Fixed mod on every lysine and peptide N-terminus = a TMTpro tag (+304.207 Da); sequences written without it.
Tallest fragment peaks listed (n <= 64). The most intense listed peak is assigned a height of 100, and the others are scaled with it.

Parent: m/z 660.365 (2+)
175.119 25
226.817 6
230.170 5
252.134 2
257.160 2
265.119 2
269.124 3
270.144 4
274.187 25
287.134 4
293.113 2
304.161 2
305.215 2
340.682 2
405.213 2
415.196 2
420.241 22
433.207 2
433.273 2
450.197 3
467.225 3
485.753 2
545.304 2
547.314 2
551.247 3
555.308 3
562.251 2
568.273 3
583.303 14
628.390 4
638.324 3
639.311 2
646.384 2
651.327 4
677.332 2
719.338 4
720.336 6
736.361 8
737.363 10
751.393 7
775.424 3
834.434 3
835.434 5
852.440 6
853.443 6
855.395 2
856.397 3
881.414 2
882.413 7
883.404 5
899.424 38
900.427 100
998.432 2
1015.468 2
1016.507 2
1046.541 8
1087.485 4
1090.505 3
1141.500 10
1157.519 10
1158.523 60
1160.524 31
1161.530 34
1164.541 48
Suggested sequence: QNVQ[Deamidated]GVDVR
Confidence: 70%
Observed mass: 1318.715 Da
Annotated peaks:
| m/z | ion |
|---|---|
| 175.119 | y1 |
| 257.160 | y2-NH3 |
| 274.187 | y2 |
| 305.215 | cleaved tag |
| 433.273 | b1 |
| 545.304 | y5 |
| 547.314 | b2 |
| 646.384 | b3 |
| 775.424 | b4 |
| 1046.541 | b7 |

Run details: Digest: trypsin. The peptides were measured on Orbitrap Fusion Lumos.